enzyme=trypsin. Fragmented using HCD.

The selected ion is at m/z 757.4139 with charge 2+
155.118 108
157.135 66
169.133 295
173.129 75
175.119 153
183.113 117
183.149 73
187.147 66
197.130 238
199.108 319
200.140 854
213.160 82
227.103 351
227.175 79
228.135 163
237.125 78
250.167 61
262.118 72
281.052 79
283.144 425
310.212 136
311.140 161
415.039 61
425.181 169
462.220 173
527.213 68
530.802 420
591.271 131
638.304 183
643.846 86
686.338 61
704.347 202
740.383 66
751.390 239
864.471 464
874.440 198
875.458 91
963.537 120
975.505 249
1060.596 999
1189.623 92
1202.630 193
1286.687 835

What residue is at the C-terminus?
The residue is arginine (R).

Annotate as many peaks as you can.
y1 (175.119), y4 (638.304), y5 (751.390), y6 (864.471), y7 (963.537), y8 (1060.596), y8++ (530.802), y9 (1189.623), y10 (1286.687), y10++ (643.846), b2 (228.135), a2 (200.140), int PV-CO (169.133), int PV (197.130), int PE-CO (199.108), int VL (213.160), int PE (227.103), int LI (227.175), int PVL (310.212)

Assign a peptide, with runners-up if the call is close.
NIPEPVLINYWR 99%

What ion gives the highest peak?
The m/z 1060.596 peak is y8, meaning the last 8 residues (PVLINYWR), charge 1+.

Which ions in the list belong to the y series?
y1, y4, y5, y6, y7, y8, y9 and y10.

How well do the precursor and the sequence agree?
Since the calculated m/z is 757.4117, the error works out to +2.9 ppm.